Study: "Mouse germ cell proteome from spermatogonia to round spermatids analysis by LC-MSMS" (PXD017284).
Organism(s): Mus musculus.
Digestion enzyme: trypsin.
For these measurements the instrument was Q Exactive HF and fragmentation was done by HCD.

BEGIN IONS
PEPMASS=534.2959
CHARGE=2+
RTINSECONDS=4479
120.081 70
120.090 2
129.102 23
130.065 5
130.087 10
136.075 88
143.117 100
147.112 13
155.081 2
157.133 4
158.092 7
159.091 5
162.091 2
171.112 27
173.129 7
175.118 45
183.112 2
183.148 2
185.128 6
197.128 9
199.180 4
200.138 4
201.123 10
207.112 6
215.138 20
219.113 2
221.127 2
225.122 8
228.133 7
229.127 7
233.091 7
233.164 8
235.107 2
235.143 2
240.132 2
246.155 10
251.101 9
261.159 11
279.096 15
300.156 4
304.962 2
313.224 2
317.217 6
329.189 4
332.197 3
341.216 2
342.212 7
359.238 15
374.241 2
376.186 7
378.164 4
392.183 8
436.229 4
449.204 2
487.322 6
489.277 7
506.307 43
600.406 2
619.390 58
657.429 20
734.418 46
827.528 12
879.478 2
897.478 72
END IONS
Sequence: AVYDIFLAR
Assignment confidence: 99%
Formula: C51H78N12O13
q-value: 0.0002
Protein match: Transcription termination factor 2 (Ttf2, Q5NC05)
Protein positions: 829-837
Species: Mus musculus
Observed mass: 1066.577 Da
Explained peaks: 175.118 is y1 +R, 246.155 is y2 +A, 359.238 is y3 +L, 506.307 is y4 +F, 619.390 is y5 +I, 734.418 is y6 +D, 897.478 is y7 +Y, 171.112 is b2 +AV, 449.204 is b4 +YD, 158.092 is y1-NH3, 229.127 is y2-NH3, 342.212 is y3-NH3, 489.277 is y4-NH3, 879.478 is y7-H2O, 143.117 is a2, 157.133 is internal-LA-CO, 185.128 is internal-LA, 233.164 is internal-IF-CO, 251.101 is internal-YD-CO, 261.159 is internal-IF, 279.096 is internal-YD, 332.197 is internal-FLA, 374.241 is internal-IFL, 376.186 is internal-DIF, 378.164 is internal-VYD, 392.183 is internal-YDI, 120.081 is imm(F), 136.075 is imm(Y)